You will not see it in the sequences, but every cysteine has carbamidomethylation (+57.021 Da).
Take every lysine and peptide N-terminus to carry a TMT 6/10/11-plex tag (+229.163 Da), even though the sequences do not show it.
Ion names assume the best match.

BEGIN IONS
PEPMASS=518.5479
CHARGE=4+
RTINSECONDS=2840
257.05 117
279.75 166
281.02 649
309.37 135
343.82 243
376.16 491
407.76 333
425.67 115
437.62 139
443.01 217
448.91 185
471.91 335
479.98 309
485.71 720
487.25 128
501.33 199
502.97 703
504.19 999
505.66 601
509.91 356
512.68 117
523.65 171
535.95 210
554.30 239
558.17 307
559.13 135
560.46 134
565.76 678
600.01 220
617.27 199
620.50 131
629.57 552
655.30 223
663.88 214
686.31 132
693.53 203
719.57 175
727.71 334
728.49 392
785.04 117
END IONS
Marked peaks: y1 (376.16) | y2 (504.19) | y3 (617.27) | y3++ (309.37) | y6++ (501.33) | y7++ (565.76) | y8++ (629.57) | y9++ (693.53) | b3 (558.17) | b4 (686.31) | b6++ (471.91) | b7++ (535.95) | b8++ (600.01) | b9++ (663.88) | b10++ (727.71) | y2-NH3 (487.25) | b3 M+1 (559.13)
Peptide call: SLQQQQQQQQLQK, firm, 99%
Mods: only the fixed ones
Molecular formula: C82[13C]8H153N25[15N]2O28
Calculated monoisotopic mass: 2070.1587 Da
Precursor error: +1.8 ppm
Bonds covered: 10 of 12
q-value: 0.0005
Observed mass: 2070.162 Da
Order taken from the database: S1-Q3

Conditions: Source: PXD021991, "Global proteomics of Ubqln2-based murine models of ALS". Species listed for the study: Homo sapiens and Mus musculus. Recorded for this sample: material: hippocampus; tmt channels: Ubqln2 knockout and wild type littermates mixed; method: TMT10-plex SPS-MS3, Orbitrap Fusion; fraction: 6. Proteins were digested with trypsin. Fragment ions were generated by CID. Fragments were measured at unit resolution, so match them within 0.5 m/z.